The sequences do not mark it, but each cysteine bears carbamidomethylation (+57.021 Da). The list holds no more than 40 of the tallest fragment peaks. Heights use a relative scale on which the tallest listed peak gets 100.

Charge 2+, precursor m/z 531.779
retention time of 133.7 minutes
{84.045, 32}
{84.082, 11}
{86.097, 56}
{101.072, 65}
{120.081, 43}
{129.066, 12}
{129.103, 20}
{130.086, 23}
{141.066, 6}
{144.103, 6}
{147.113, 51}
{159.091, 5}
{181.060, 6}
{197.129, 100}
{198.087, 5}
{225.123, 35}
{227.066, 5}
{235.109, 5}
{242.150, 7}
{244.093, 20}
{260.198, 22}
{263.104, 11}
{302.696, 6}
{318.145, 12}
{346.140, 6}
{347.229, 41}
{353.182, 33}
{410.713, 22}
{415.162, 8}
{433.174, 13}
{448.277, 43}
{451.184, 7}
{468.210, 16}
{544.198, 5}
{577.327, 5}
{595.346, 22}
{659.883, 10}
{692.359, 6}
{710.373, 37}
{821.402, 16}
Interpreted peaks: 147.113 -> y1 | 260.198 -> y2 | 347.229 -> y3 | 448.277 -> y4 | 595.346 -> y5 | 710.373 -> y6 | 225.123 -> b2 | 353.182 -> b3 | 468.210 -> b4 | 129.103 -> y1-H2O | 130.086 -> y1-NH3 | 692.359 -> y6-H2O | 821.402 -> y7-NH3 | 410.713 -> y7-H2O²⁺ | 451.184 -> b4-NH3 | 84.045 -> a1 | 197.129 -> a2 | 235.109 -> internal DF-CO | 242.150 -> internal LQ | 244.093 -> internal QD | 263.104 -> internal DF | 84.082 -> K-NH3 immonium | 86.097 -> L/I immonium | 101.072 -> Q immonium | 120.081 -> F immonium
Candidates:
* (-17.03)-QLQDFTSLK [99%]
Chemical formula: C48H75N11O16; Bond coverage: 7 of 8; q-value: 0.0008; Source protein: Myosin-4 (unc-54, P02566); Position in protein: 1278-1286; Organism: Caenorhabditis elegans; Precursor neutral mass: 1061.543 Da; Order not shown by the fragments: Q1-L2

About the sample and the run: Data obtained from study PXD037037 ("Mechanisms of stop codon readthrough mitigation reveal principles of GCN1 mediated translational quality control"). The study covers Caenorhabditis elegans and Homo sapiens. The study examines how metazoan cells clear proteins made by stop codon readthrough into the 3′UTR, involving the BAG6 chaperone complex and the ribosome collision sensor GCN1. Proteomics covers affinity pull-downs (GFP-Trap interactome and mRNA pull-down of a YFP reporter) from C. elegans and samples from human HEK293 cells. Protease: trypsin. The instrument was Q Exactive HF, and the fragmentation method was HCD.